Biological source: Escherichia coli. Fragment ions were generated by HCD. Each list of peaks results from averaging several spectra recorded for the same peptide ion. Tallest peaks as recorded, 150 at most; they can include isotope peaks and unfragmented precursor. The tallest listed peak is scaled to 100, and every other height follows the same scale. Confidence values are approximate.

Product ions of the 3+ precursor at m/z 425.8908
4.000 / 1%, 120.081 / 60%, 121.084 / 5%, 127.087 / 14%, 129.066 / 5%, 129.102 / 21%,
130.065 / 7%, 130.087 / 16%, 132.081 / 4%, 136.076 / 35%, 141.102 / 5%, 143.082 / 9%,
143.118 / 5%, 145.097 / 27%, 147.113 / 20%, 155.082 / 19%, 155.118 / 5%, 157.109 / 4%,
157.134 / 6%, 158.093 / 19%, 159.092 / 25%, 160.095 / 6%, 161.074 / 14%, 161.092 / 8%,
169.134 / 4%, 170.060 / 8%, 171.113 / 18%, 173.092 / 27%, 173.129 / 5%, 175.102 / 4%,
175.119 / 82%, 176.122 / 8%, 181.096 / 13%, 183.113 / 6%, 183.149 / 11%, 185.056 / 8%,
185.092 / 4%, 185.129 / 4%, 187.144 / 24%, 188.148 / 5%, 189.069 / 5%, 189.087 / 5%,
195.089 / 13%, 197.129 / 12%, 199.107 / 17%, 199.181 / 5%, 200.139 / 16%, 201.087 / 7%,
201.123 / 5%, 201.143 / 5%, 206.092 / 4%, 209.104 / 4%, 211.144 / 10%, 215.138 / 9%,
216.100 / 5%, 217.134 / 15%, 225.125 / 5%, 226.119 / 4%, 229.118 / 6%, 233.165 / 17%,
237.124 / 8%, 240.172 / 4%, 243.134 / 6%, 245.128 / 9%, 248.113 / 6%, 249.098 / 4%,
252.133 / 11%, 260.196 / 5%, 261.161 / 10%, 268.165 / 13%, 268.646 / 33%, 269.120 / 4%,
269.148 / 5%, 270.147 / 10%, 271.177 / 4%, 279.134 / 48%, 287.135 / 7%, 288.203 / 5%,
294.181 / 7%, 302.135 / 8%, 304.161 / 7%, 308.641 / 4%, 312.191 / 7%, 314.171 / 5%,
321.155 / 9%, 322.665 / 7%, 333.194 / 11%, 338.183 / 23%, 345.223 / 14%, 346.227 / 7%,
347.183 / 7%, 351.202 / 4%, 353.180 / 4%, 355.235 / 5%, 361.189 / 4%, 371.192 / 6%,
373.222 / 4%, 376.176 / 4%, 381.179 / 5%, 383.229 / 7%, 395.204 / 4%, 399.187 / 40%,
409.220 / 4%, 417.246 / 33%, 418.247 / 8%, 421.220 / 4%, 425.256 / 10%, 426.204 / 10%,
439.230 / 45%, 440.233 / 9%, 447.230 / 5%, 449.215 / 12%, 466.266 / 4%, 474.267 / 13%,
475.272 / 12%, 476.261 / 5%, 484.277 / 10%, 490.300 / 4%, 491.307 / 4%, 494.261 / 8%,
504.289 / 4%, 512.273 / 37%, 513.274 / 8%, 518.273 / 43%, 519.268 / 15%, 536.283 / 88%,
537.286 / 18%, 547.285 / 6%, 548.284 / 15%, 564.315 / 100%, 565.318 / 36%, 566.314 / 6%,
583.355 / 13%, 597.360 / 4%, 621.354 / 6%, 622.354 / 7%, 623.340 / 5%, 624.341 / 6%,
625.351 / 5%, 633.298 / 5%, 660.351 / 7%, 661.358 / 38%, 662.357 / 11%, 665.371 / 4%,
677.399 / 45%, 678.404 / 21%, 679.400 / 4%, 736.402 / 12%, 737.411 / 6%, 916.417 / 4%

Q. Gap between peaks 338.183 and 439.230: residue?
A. The difference is 101.047, which corresponds to threonine (T), residue mass 101.048.

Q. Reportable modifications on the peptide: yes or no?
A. No reportable modification.

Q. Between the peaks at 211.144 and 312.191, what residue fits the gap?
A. Difference 101.047, in line with threonine (T) (residue mass 101.048).

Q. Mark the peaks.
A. imm Y 136.076, y1-H2O 157.109, y1-NH3 158.093, y1 175.119, y1 iso1 176.122, a2 183.149, b2 211.144, int PTA-H2O 252.133, y4++ 268.646, y4++ iso1 269.148, int PTA 270.147, b3-H2O 294.181, int TAE 302.135, b3 312.191, int AEI 314.171, y2-NH3 321.155, y2 338.183, a4 355.235, b4 383.229, int PTAE 399.187, y3-H2O 421.220, y3 439.230, y3 iso1 440.233, a5 484.277, b5-H2O 494.261, b5 512.273, b5 iso1 513.274, y4-H2O 518.273, y4-H2O iso1 519.268, y4 536.283, y4 iso1 537.286, y5-H2O 633.298

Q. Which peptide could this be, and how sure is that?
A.
  LPTAEIDPTYR, probability 0.99